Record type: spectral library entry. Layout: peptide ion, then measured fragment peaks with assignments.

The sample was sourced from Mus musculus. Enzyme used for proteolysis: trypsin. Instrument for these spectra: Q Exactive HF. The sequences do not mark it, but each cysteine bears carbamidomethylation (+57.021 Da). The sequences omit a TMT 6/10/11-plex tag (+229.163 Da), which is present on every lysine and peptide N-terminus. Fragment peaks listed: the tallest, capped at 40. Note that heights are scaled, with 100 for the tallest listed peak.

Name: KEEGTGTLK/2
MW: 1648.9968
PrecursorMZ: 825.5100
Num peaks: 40
155.082 6
156.123 6
171.077 7
173.150 9
175.119 12
176.160 8
186.153 6
188.160 8
230.170 100 whole tag
287.192 10
376.276 34 y1
388.240 13
416.235 30
489.361 8 y2
493.258 6
559.434 7 a1
586.303 25
587.428 17 b1
647.430 7 y4
683.357 17
716.472 12 b2
750.400 9
796.405 8
803.495 7
805.500 12 y6
816.504 8 prec-H2O(2+)
817.520 6 a3
845.517 13 b3
934.544 9 y7
1063.585 9 y8
1161.655 8 b7
1274.741 7 b8
1292.750 6
1420.844 8
1474.868 8
1477.873 7
1491.882 18
1492.881 44
1494.891 29
1495.891 30
Estimated confidence: 0.99

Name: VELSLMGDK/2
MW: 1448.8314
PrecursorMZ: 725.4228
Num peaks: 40
102.056 4 imm(E)
110.072 24
120.081 5
155.082 4
173.150 4
175.119 4
176.160 7
186.153 5
188.160 8
229.167 4
230.171 100 whole tag
254.150 4
301.244 20 a1
329.239 21 b1
359.213 5
376.276 42 y1
430.287 8 a2
458.282 36 b2
466.300 3
491.305 4 y2
543.372 4 a3
545.278 12
548.325 13 y3
571.367 14 b3
630.404 3 a4
640.389 6 b4-H2O
658.401 21 b4
679.365 11 y4
743.489 4 a5
753.476 5 b5-H2O
771.483 10 b5
792.450 6 y5
879.481 7 y6
902.524 4 b6
906.564 6
992.565 4 y7
1074.571 6 b8
1291.717 4
1292.709 5
1294.721 5
Estimated confidence: 0.99

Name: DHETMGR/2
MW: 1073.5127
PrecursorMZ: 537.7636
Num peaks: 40
102.056 20 imm(E)
104.053 11 imm(M)
110.072 76 imm(H)
112.088 24 imm(R-NH3)
113.071 9
115.087 14
116.071 12
158.093 31 y1-NH3
172.108 10
175.119 78 y1
176.160 11
215.114 20 y2-NH3
227.635 14
230.171 60 whole tag
232.141 9 y2
241.632 13
253.094 9
267.109 28 internal HE
273.213 23
292.156 10
306.153 31
312.178 14
345.198 62 b1
346.154 9 y3-NH3
347.672 23 b4-H2O(2+)
356.678 28 b4(2+)
363.182 10 y3
367.230 9
454.262 18 a2
464.229 39 y4
482.257 45 b2
583.304 10 a3
593.273 13 y5
611.300 29 b3
694.336 11 b4-H2O
712.351 16 b4
730.332 100 y6
916.398 13
917.395 29
919.407 19
Estimated confidence: 0.99